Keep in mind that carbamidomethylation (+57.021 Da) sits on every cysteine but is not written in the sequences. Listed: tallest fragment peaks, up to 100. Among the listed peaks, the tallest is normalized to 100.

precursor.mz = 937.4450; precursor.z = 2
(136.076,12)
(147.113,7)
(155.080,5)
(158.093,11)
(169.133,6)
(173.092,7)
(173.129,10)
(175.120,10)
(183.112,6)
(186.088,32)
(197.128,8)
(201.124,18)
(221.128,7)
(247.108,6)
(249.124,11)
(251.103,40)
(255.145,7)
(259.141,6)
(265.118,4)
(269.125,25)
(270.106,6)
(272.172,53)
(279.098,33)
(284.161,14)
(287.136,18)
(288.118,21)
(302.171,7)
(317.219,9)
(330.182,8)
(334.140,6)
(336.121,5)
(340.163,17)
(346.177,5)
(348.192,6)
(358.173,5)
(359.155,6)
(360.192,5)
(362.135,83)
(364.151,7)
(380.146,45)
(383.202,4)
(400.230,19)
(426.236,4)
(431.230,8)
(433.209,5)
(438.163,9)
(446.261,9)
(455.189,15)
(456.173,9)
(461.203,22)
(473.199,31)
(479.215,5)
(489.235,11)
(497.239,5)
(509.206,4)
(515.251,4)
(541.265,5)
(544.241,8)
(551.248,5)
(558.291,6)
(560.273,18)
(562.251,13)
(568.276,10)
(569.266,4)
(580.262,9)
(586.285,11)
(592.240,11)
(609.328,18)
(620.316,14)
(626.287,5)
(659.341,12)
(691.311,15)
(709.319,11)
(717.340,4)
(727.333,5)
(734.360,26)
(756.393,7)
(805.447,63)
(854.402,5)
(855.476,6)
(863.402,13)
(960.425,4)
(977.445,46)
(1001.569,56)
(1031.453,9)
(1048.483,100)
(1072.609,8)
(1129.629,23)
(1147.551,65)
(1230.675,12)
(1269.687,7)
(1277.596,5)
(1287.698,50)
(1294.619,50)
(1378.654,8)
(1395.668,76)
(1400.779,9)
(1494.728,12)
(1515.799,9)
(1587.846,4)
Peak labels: 175.120 (y1) | 272.172 (y2) | 400.230 (y3) | 620.316 (y5) | 734.360 (y6) | 863.402 (y7) | 977.445 (y8) | 1048.483 (y9) | 1147.551 (y10) | 1294.619 (y11) | 1395.668 (y12) | 1494.728 (y13) | 279.098 (b2) | 380.146 (b3) | 479.215 (b4) | 580.262 (b5) | 727.333 (b6) | 158.093 (y1-NH3) | 255.145 (y2-NH3) | 383.202 (y3-NH3) | 717.340 (y6-NH3) | 960.425 (y8-NH3) | 1031.453 (y9-NH3) | 1277.596 (y11-NH3) | 362.135 (b3-H2O) | 461.203 (b4-H2O) | 562.251 (b5-H2O) | 709.319 (b6-H2O) | 251.103 (a2) | 173.129 (int. TV-CO) | 183.112 (int. TV-H2O) | 186.088 (int. AN) | 201.124 (int. TV) | 221.128 (int. TF-CO) | 247.108 (int. YT-H2O) | 249.124 (int. TF) | 265.118 (int. YT) | 284.161 (int. TVT-H2O) | 302.171 (int. TVT) | 330.182 (int. VTF-H2O) | 348.192 (int. VTF) | 136.076 (imm(Y))
Interpretation: DYTVTFVANENGYQPR
Chance of being right: 0.99
Other candidates: none
Chemical formula: C83H120N22O28
Theoretical neutral mass: 1872.8642 Da
Bond coverage: 13 of 15
Neutral mass: 1872.875 Da
Order not shown by the fragments: D1-Y2, G12-Y13

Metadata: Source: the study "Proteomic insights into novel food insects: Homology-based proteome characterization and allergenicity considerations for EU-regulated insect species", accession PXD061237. Conditions of this sample: material: dried whole insect powder. Enzyme: trypsin. Data were collected on Q Exactive HF.